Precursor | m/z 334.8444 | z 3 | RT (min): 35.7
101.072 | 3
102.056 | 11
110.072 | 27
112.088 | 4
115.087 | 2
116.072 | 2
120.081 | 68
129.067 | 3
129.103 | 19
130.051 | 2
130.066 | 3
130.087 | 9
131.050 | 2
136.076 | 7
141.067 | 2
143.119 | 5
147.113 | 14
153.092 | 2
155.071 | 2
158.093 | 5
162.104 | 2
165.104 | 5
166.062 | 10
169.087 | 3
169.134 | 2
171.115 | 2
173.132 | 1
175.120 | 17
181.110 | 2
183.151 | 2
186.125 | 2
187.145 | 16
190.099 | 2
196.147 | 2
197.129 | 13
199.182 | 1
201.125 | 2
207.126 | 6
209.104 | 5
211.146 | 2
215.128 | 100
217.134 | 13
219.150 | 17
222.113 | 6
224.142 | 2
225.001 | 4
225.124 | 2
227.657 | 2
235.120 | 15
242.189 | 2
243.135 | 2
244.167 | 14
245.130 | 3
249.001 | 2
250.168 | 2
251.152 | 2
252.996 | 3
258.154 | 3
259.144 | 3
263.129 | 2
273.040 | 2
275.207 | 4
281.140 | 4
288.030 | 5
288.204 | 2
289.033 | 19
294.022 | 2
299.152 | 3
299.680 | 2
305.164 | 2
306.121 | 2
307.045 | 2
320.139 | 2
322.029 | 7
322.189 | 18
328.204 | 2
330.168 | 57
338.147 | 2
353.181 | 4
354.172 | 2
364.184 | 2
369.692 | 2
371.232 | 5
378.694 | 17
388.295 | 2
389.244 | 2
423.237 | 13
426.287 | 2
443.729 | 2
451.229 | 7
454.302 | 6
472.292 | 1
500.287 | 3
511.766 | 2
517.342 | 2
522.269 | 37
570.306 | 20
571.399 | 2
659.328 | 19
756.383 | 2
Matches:
1. VFPHAEFR (confident)
Precursor mass error: +3.1 ppm
Intensity explained: 41%
Cleavages seen: 6 of 7
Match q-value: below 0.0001
Protein: ATPase family AAA domain-containing protein 2 (ATAD2, Q6PL18)
Position in protein: 723-730
Organism: Homo sapiens
Observed mass: 1001.511 Da
Stretches of unproven order: V1-F2
Matched peaks:
m/z 175.120: y1
m/z 322.189: y2
m/z 451.229: y3
m/z 522.269: y4
m/z 659.328: y5
m/z 330.168: y5^2+
m/z 756.383: y6
m/z 378.694: y6^2+
m/z 158.093: y1-NH3
m/z 305.164: y2-NH3
m/z 369.692: y6-H2O^2+
m/z 219.150: a2
m/z 320.139: int. HAE-H2O
m/z 338.147: int. HAE
m/z 102.056: imm. E
m/z 110.072: imm. H
m/z 112.088: imm. R-NH3
m/z 120.081: imm. F

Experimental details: Sample organism: Homo sapiens. Proteins were proteolysed with trypsin. MS/MS on Q Exactive HF, fragmentation by HCD.